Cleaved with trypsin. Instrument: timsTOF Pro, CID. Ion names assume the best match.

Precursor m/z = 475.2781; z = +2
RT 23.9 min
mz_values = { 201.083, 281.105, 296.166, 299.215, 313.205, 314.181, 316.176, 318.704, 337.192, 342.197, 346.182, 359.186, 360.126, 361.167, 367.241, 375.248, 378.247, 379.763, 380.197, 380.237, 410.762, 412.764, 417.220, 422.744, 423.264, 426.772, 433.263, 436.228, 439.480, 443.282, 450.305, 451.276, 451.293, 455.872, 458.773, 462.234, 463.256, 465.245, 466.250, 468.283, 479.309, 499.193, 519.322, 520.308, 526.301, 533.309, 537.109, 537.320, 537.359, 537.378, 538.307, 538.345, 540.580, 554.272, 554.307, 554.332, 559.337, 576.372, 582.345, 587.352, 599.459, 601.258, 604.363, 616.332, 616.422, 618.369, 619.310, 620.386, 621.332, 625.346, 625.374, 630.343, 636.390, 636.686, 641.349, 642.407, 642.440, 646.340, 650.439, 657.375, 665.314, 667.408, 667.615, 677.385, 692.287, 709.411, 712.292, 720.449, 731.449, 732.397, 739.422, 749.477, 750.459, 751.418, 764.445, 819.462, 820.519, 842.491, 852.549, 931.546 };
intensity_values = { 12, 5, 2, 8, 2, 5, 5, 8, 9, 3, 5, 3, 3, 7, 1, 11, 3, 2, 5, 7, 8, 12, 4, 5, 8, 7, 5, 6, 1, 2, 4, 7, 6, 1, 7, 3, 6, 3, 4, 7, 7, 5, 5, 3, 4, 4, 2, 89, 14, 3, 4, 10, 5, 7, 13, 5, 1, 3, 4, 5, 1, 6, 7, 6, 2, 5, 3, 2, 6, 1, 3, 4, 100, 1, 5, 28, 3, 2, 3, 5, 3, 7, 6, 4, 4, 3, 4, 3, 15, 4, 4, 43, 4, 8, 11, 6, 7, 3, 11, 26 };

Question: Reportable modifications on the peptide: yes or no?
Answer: No.

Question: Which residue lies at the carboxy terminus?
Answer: Arginine (R)

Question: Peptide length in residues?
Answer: The peptide has 8 residues.

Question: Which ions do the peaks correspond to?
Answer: y4 537.320, y5 636.390, y5(2+) 318.704, y6 749.477, y7 820.519, y7(2+) 410.762, y3-17 433.263, b3-18 296.166

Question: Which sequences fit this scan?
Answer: EALVSFKR
Estimated confidence: 0.95

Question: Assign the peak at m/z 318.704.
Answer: The ion at m/z 318.704 is y5(2+), corresponding to the last 5 residues (VSFKR), charge 2+.

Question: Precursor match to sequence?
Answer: Calculated m/z 475.2769 implies an error of +2.5 ppm.